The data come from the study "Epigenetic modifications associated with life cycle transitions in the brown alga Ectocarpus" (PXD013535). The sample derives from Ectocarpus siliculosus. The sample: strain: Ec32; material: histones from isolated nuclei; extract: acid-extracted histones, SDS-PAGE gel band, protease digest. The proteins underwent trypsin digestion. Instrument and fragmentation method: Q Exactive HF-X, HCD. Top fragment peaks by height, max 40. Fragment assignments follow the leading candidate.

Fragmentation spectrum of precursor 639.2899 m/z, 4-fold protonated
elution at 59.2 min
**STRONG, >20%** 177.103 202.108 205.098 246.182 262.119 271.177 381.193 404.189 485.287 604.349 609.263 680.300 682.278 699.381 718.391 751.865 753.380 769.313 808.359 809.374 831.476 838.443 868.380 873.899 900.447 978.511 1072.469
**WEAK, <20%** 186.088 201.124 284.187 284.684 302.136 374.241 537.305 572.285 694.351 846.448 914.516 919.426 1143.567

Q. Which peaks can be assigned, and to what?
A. 680.30 is b6+; 609.26 is b5+; 809.37 is y14++; 900.45 is y8+; 753.38 is y7+; 873.90 is y15++; 246.18 is y2+; 808.36 is b7+; 751.87 is y13++; 694.35 is y12++; 537.31 is y5+; 572.29 is y10++; 1143.57 is y10+; 374.24 is y4+

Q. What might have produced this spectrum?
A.
  NVHEEAQEDDIMDKFSEYGAVK (confidence 0.99)

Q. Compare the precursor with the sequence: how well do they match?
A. With a calculated m/z of 639.2905, the error comes to -1.0 ppm.

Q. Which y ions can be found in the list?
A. y2, y4, y5, y7, y8, y10, y12, y13, y14 and y15.

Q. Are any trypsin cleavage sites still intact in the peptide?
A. Cleavage was missed after K14, for a total of 1.

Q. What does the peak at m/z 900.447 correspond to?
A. For m/z 900.447, the assignment is y8+: the last 8 residues (FSEYGAVK), charge 1+.